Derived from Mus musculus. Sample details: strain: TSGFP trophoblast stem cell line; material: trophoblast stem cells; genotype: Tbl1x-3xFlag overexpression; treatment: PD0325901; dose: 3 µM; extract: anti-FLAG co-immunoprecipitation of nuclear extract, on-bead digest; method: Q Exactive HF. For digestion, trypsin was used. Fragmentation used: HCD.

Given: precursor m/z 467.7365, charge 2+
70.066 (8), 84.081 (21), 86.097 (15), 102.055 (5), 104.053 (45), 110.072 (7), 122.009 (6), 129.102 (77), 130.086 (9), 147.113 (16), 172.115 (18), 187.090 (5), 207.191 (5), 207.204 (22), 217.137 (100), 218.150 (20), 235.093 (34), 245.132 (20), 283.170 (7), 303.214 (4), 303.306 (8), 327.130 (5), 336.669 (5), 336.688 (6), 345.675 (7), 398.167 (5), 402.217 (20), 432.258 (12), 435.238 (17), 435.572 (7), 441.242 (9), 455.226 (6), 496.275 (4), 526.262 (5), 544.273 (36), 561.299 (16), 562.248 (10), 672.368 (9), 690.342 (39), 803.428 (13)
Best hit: MLEEERK 99%
Modifications: none | Theoretical neutral mass: 933.4590 Da | Bonds covered: 6 of 6 | Order taken from the database: none
Peak annotations: a2 (217.137) | y1-18 (129.102) | imm M (104.053) | y5 (690.342) | y4-17 (544.273) | imm K-17 (84.081) | y6^2+ (402.217) | b2 (245.132) | y4 (561.299) | y1 (147.113) | imm L/I (86.097) | y6 (803.428) | y3 (432.258) | y1-17 (130.086) | y5^2+ (345.675) | y5-18^2+ (336.669) | imm E (102.055) | y2 (303.214)